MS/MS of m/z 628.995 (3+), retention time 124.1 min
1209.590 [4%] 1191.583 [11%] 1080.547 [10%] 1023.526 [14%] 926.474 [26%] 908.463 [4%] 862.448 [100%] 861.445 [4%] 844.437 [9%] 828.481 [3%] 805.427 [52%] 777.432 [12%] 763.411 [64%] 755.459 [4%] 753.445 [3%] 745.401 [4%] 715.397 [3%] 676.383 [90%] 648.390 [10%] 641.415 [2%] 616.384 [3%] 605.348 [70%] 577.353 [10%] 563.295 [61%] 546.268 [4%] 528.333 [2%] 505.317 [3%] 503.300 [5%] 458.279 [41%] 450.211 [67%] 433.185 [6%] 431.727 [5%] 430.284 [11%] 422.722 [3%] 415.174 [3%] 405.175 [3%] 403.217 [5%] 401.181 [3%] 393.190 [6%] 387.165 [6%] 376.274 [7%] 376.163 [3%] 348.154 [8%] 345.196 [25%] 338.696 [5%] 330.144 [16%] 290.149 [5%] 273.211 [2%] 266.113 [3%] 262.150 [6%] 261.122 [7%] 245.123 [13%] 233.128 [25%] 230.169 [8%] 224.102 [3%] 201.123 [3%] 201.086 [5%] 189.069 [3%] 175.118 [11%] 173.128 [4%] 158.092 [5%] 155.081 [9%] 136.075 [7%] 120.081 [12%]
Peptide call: [+229.1629]-DIFAEGPYSLLGMSR, probability 99%
Modified residues: a TMT 6/10/11-plex tag on the N-terminus
Elemental formula: C82[13C]4H134N19[15N]O25S
Theoretical neutral mass: 1883.9654 Da
Intensity explained: 92%
Bonds covered: 14 of 14
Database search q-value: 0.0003
Residues whose order the peaks leave open: none
Labelled peaks: 862.45 is b6; 676.38 is b4; 605.35 is b3; 450.21 is y4; 763.41 is y7; 563.30 is y5; 805.43 is b5; 458.28 is b2; 926.47 is y8; 233.13 is int(PY-28); 345.20 is b1; 330.14 is int(FAE-18); 1023.53 is y9; 245.12 is y2-17; 120.08 is imm F; 777.43 is a5; 175.12 is y1; 1191.58 is b9-18; 430.28 is a2; 648.39 is a4; 577.35 is a3; 1080.55 is y10; 844.44 is b6-18; 155.08 is int(GP); 348.15 is int(FAE); 230.17 is whole tag; 261.12 is int(PY); 136.08 is imm Y; 393.19 is y3; 433.19 is y4-17; 262.15 is y2; 201.09 is int(AE); 338.70 is y6^2; 158.09 is y1-17; 908.46 is y8-18; 546.27 is y5-17; 173.13 is int(SL-28); 1209.59 is b9; 745.40 is y7-18; 376.16 is y3-17; 405.18 is int(FAEG); 201.12 is int(SL); 189.07 is int(GM)

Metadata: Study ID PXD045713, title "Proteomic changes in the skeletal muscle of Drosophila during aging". Origin (species): Drosophila melanogaster. The sample: run type: fraction series; strain: w1118; material: thorax (skeletal muscle), male; mixed conditions: age 1 week and 8 weeks; fraction: 4. Enzymatic digestion was performed using trypsin. Acquisition details: instrument Orbitrap Fusion, fragmentation HCD.